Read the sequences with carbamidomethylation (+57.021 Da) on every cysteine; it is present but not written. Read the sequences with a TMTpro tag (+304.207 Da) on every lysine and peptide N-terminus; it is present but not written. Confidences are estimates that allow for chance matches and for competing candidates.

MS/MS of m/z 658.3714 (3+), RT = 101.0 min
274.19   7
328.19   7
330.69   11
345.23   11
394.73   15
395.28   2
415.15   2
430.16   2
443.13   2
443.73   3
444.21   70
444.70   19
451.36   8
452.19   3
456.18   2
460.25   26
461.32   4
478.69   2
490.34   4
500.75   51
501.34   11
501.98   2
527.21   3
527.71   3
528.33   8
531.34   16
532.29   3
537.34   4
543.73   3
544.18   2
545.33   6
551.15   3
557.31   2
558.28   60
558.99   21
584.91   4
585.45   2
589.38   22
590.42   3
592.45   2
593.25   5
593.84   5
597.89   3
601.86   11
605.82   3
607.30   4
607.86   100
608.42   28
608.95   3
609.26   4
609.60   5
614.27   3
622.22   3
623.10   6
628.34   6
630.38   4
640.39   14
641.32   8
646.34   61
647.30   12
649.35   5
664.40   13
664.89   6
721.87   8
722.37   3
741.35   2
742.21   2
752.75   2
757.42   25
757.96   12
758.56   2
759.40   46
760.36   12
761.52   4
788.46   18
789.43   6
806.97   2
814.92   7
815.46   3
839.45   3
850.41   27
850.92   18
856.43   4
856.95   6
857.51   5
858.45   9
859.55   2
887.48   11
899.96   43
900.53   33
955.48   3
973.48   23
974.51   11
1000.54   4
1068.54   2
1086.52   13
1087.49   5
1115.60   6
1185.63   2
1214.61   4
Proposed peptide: GGAVAQVLDVLDADAVR
P(correct): 99%
Modified residues: only the fixed ones
Formula: C79[13C]7H146N22[15N]2O28
Explained intensity: 69%
Cleavages seen: 14 of 16
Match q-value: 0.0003
Protein: 3-oxoacyl-[acyl-carrier protein] reductase (KY5_0938c, A0A291Q384)
Location: 71-87
Species: Streptomyces formicae
Order not shown by the fragments: G1-A3
Explained peaks:
607.86 → b10²⁺
444.21 → b7²⁺
646.34 → y6
558.28 → b9²⁺
500.75 → b8²⁺
759.40 → y7
899.96 → b16²⁺
850.41 → b15²⁺
460.25 → y4
757.42 → b13²⁺
973.48 → y9
589.38 → b4
788.46 → b6
531.34 → y5
394.73 → b6²⁺
1086.52 → y10
664.40 → b11²⁺
647.30 → y6+i
760.36 → y7+i
887.48 → b7
345.23 → y3
330.69 → b5²⁺
974.51 → y9+i
858.45 → y8
721.87 → b12²⁺
328.19 → y3-NH3
274.19 → y2
814.92 → b14²⁺
1115.60 → b9
628.34 → y6-H2O
789.43 → b6+i
1087.49 → y10+i
490.34 → b3
1000.54 → b8
461.32 → y4+i
532.29 → y5+i
590.42 → b4+i
1185.63 → y11
741.35 → y7-H2O

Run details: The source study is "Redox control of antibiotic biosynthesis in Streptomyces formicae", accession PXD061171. The biological material was derived from Streptomyces formicae. Recorded for this sample: material: whole-cell biomass; medium: SFM agar; time: 5 days growth. Enzyme: trypsin. Instrument: Orbitrap Eclipse, CID. Fragment tolerance: 0.5 m/z.